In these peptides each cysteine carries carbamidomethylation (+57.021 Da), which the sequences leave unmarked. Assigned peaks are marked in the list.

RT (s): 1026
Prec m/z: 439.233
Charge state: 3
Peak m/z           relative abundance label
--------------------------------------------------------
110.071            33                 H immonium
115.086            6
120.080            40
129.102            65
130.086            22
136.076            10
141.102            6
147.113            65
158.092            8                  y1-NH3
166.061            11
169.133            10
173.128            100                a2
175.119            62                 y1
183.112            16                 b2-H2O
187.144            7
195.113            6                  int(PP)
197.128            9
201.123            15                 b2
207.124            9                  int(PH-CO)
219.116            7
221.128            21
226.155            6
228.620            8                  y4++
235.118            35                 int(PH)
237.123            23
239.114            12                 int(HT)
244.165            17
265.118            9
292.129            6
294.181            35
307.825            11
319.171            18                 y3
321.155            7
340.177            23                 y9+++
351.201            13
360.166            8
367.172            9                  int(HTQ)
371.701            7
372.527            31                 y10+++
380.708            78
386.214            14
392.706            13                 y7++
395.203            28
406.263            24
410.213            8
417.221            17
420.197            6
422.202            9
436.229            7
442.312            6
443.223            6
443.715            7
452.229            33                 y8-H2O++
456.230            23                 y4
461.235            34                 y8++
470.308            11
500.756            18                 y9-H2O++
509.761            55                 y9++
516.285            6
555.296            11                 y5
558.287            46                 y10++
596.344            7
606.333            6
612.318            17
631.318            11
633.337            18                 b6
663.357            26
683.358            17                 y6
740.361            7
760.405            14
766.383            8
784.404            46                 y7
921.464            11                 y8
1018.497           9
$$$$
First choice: SLPPHTQVHGSR [99%]
Theoretical neutral mass: 1314.6793 Da
Bonds covered: 9 of 11
Protein: Basement membrane-specific heparan sulfate proteoglycan core protein (HSPG2, P98160)
Location: 2090-2101
Precursor neutral mass: 1314.677 Da
Order not shown by the fragments: S1-L2, G10-S11

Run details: The specimen is from Homo sapiens. Fragmented by HCD.